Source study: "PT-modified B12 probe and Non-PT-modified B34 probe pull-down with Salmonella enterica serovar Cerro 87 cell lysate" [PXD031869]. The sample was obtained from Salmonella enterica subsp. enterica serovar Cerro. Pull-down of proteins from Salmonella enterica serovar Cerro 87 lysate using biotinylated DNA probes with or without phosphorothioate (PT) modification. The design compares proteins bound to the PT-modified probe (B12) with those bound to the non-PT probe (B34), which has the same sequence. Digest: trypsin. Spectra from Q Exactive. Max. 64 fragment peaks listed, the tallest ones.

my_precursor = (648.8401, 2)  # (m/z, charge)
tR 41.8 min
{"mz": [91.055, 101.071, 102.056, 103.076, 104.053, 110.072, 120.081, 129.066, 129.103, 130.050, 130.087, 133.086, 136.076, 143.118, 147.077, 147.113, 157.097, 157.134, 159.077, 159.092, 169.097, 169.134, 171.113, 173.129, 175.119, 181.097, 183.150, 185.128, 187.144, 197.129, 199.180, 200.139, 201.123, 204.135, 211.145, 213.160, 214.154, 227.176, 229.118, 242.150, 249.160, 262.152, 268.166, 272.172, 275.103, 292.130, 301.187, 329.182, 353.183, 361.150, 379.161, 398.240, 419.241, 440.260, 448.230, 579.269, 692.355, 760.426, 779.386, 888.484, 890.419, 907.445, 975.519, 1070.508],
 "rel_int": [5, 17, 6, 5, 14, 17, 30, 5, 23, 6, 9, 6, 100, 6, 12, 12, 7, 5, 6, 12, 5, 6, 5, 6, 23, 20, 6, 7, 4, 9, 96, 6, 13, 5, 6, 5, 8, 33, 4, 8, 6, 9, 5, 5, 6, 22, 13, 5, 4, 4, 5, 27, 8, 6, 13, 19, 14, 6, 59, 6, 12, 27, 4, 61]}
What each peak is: 136.076: imm(Y) | 199.180: a2 | 1070.508: y8 | 779.386: y6 | 227.176: b2 | 907.445: y7 | 175.119: y1 | 292.130: internal YQ | 579.269: y4 | 101.071: imm(Q) | 104.053: imm(M) | 692.355: y5 | 201.123: internal SL | 448.230: y3 | 159.092: imm(W) | 890.419: y7-NH3 | 262.152: y2 | 173.129: internal SL-CO | 379.161: internal YQS | 329.182: internal QSL | 361.150: internal YQS-H2O
Possible sequences:
- LIYQSLMWSR [99%]
PTMs: none
Theoretical neutral mass: 1295.6696 Da
Mass error: -3.1 ppm
Bond coverage: 8 of 9
Measured neutral mass: 1295.666 Da
Stretches of unproven order: none